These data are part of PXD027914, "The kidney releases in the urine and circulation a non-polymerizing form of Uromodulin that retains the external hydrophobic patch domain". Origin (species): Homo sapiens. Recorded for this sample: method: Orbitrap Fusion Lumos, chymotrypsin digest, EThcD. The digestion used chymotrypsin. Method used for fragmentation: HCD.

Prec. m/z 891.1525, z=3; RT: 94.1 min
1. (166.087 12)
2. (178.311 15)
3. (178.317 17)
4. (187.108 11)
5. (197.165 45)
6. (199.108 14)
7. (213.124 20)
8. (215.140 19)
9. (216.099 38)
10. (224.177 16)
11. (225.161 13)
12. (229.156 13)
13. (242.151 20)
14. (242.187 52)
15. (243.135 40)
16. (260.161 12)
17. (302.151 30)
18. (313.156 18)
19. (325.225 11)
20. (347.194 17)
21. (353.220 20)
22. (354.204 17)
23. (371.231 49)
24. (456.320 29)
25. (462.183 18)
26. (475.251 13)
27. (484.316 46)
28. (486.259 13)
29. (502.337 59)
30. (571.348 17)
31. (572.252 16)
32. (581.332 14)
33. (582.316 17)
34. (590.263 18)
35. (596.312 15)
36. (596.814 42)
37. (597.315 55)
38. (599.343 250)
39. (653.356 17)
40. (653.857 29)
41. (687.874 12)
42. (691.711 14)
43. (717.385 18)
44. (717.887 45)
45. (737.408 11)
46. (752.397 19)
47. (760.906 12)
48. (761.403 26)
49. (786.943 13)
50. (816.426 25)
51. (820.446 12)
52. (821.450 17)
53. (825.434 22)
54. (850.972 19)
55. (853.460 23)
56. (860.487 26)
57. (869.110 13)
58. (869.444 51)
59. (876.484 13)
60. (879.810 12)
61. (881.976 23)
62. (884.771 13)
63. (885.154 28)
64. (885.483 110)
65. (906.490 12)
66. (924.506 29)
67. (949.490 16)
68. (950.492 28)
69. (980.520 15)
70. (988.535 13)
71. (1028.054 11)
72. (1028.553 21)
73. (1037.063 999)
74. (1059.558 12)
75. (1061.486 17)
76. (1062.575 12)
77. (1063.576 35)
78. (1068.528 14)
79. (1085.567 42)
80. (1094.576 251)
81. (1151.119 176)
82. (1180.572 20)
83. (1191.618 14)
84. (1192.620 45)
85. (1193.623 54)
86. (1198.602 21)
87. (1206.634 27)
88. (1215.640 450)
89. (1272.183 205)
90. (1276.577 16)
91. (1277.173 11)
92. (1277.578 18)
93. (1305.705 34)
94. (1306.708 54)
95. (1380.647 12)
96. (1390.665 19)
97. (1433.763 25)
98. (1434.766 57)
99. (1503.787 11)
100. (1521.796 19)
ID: KIEIDPQFQVVRTQETQEIRTL (0.99)
Theoretical neutral mass: 2670.4341 Da
Error: +0.6 ppm
Share of listed intensity explained: 68%
Cleavages seen: 13 of 21
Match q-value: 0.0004
Order not fixed by the main ion series: R12-E15, T16-E18, I19-L22
Fragment ions: y_2-H2O 215.140; b_2-H2O 224.177; b_2-NH3 225.161; b_2 242.187; internal IE 243.135; b_3-H2O 353.220; b_3-NH3 354.204; b_3 371.231; a_4 456.320; b_4 484.316; y_4 502.337; a_5 571.348; b_5-H2O 581.332; b_5-NH3 582.316; b_5 599.343; y_11++ 687.874; y_12++ 737.408; y_13++ 786.943; y_14++ 850.972; y_7 860.487; p-H2O+++ 885.154; p-NH3+++ 885.483; b_15++ 906.490; y_15++ 924.506; y_16++ 988.535; y_17-H2O++ 1028.054; y_17-NH3++ 1028.553; y_17++ 1037.063; b_18++ 1085.567; y_18++ 1094.576; y_19++ 1151.119; y_20-H2O++ 1206.634; y_20++ 1215.640; y_21++ 1272.183
Further peaks fit a co-eluting peptide: RHGVQELEIELQSQL, 2+, precursor 889.97. Ions: y_2 260.161; y_3 347.194; y_4 475.251; y_6 717.385; b_7 820.446; b_8 949.490; b_9 1062.575; b_10 1191.618